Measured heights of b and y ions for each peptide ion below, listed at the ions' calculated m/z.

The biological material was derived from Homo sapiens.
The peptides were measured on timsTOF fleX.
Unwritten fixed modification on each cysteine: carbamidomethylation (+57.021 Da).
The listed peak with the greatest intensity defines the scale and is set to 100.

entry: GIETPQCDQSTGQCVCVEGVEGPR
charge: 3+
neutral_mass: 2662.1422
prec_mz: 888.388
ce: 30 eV
peak_list:
  421.722: 100  # y_8++
  786.345: 87  # b_7
  626.314: 83  # b_6
  501.737: 77  # y_9++
  881.896: 77  # y_16++
  842.437: 76  # y_8
  1131.980: 68  # y_20++
  695.316: 67  # y_12++
  372.188: 66  # y_7++
  774.351: 64  # y_14++
  1116.463: 64  # b_10
  743.368: 61  # y_7
  551.271: 57  # y_10++
  1019.425: 56  # y_18++
  631.287: 55  # y_11++
  614.326: 45  # y_6
  1182.504: 45  # y_21++
  939.409: 44  # y_17++
  901.372: 43  # b_8
  1002.467: 43  # y_9
  1402.590: 42  # b_13
  329.193: 41  # y_3
  498.256: 40  # b_5
  458.236: 39  # y_4
  817.867: 35  # y_15++
  300.155: 34  # b_3
  723.827: 34  # y_13++
  1274.532: 33  # b_12
  1217.510: 28  # b_11
  401.203: 24  # b_4
  1261.566: 18  # y_11
  1029.431: 11  # b_9
  1101.536: 8  # y_10

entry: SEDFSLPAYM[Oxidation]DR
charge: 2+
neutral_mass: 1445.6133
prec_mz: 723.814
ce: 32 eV
peak_list:
  768.334: 100  # y_6
  679.293: 22  # b_6
  479.177: 17  # b_4
  968.451: 17  # y_8
  566.209: 17  # b_5
  671.282: 13  # y_5
  600.245: 10  # y_4
  1115.519: 10  # y_9
  881.419: 10  # y_7
  1010.447: 7  # b_9
  1230.546: 6  # y_10
  332.109: 6  # b_3
  1157.482: 3  # b_10

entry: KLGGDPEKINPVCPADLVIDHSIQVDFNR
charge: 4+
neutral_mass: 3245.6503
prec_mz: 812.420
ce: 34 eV
peak_list:
  471.256: 100  # b_5
  1098.049: 60  # y_19++
  1155.071: 46  # y_20++
  891.468: 43  # y_7
  825.446: 21  # b_8

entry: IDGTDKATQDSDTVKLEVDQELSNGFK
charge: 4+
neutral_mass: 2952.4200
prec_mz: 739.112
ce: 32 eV
peak_list:
  465.730: 100  # b_9++
  909.442: 93  # b_17++
  461.735: 73  # y_8++
  701.346: 56  # b_7
  1136.558: 56  # y_10
  1016.490: 51  # b_19++
  853.952: 45  # y_15++
  911.465: 43  # y_16++
  1045.480: 40  # b_10
  794.404: 39  # y_7
  351.203: 37  # y_3
  519.249: 37  # y_9++
  954.981: 36  # y_17++
  665.362: 23  # y_6
  1348.586: 19  # b_13
  552.278: 17  # y_5

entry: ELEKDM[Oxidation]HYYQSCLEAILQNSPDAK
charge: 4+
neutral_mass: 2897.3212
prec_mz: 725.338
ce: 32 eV
peak_list:
  957.406: 100  # b_15++
  800.824: 80  # b_12++
  436.727: 69  # y_8++
  921.887: 54  # b_14++
  837.412: 45  # y_15++
  872.447: 43  # y_8
  759.363: 42  # y_7
  720.809: 41  # b_11++
  857.366: 41  # b_13++
  1185.611: 39  # y_11
  1070.490: 35  # b_17++
  631.305: 33  # y_6
  517.262: 31  # y_5
  985.531: 25  # y_9
  1056.568: 15  # y_10
  430.230: 8  # y_4
  1013.948: 8  # b_16++

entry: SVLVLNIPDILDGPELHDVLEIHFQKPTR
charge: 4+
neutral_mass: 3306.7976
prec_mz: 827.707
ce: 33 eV
peak_list:
  399.260: 100  # b_4
  810.436: 98  # y_13++
  1285.174: 81  # y_22++
  626.387: 59  # b_6
  300.192: 58  # b_3
  1066.050: 57  # y_18++
  1008.537: 44  # y_17++
  739.471: 29  # b_7
  1268.711: 22  # y_10
  501.314: 10  # y_4

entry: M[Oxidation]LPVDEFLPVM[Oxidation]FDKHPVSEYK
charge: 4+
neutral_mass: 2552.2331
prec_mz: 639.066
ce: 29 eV
peak_list:
  796.893: 100  # y_13++
  848.386: 83  # b_7
  853.435: 68  # y_14++
  625.319: 63  # y_5
  430.219: 59  # y_7++
  1098.538: 54  # y_18++
  526.251: 50  # y_4
  698.832: 50  # y_11++
  722.372: 48  # y_6
  310.176: 44  # y_2
  701.317: 44  # b_6
  987.526: 41  # y_8
  748.366: 39  # y_12++
  1102.553: 38  # y_9
  457.248: 33  # b_4
  859.431: 33  # y_7
  261.127: 33  # b_2
  1049.004: 30  # y_17++
  439.219: 28  # y_3
  991.490: 28  # y_16++
  1249.621: 21  # y_10
  361.690: 20  # y_6++
  926.969: 16  # y_15++
  961.470: 16  # b_8
  572.275: 9  # b_5
  625.314: 9  # y_10++

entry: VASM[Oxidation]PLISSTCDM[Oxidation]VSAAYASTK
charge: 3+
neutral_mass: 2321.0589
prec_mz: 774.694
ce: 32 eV
peak_list:
  897.468: 100  # y_9
  797.840: 91  # y_15++
  710.808: 89  # y_13++
  728.401: 89  # b_7
  815.433: 84  # b_8
  660.284: 83  # y_12++
  711.367: 73  # y_7
  640.330: 68  # y_6
  798.399: 68  # y_8
  615.317: 36  # b_6
  406.230: 29  # y_4
  959.450: 29  # y_18++
  1278.570: 28  # b_12
  1159.530: 27  # y_11
  569.293: 12  # y_5
  1682.743: 12  # b_16

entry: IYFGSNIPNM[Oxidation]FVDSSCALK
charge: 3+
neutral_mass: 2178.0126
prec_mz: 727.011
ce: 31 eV
peak_list:
  390.681: 100  # y_7++
  780.356: 80  # y_7
  951.940: 68  # y_17++
  1033.472: 66  # y_18++
  277.155: 54  # b_2
  879.424: 54  # y_8
  1006.499: 47  # b_9
  491.265: 39  # y_4
  692.815: 39  # y_12++
  1026.492: 30  # y_9
  1153.535: 30  # b_10
  1173.528: 28  # y_10
  665.329: 14  # y_6
  682.320: 14  # b_6
  795.404: 13  # b_7

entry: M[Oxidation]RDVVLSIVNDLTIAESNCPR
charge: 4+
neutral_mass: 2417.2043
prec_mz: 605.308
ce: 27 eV
peak_list:
  833.357: 100  # y_7
  617.308: 67  # b_5
  518.239: 51  # b_4
  629.827: 51  # b_11++
  686.369: 43  # b_12++
  465.758: 41  # b_8++
  828.953: 39  # b_15++
  515.292: 31  # b_9++
  801.401: 28  # y_14++
  473.724: 25  # y_8++
  730.392: 25  # b_6
  546.245: 22  # y_4
  817.424: 22  # b_7
  762.320: 21  # y_6
  930.508: 21  # b_8
  793.435: 20  # b_14++
  946.441: 18  # y_8
  1389.643: 18  # y_12
  633.277: 14  # y_5
  1029.576: 12  # b_9
  1047.489: 6  # y_9

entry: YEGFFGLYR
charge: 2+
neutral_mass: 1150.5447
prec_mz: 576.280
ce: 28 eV
peak_list:
  859.446: 100  # y_7
  655.356: 60  # y_5
  451.266: 31  # y_3
  350.135: 30  # b_3
  497.203: 24  # b_4
  508.288: 24  # y_4
  988.489: 24  # y_8
  338.182: 21  # y_2
  802.425: 15  # y_6
  644.271: 13  # b_5
  293.113: 11  # b_2

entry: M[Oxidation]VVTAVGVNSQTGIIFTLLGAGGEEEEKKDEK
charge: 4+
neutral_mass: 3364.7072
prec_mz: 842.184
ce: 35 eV
peak_list:
  703.326: 100  # y_13++
  776.415: 90  # y_6
  816.410: 83  # y_15++
  759.868: 79  # y_14++
  997.010: 76  # y_18++
  940.468: 73  # y_17++
  1082.063: 70  # y_20++
  1240.132: 65  # y_23++
  1196.616: 64  # y_22++
  519.277: 59  # y_4
  639.296: 54  # y_11++
  887.466: 54  # b_9
  905.457: 54  # y_7
  674.354: 50  # b_7
  647.372: 49  # y_5
  866.934: 49  # y_16++
  346.180: 47  # b_3
  1297.153: 37  # y_24++
  1132.586: 33  # y_21++
  617.333: 32  # b_6
  674.815: 31  # y_12++
  518.264: 26  # b_5
  773.423: 20  # b_8
  1260.625: 20  # b_13
  447.227: 19  # b_4
  974.498: 8  # b_10
  1518.728: 8  # y_14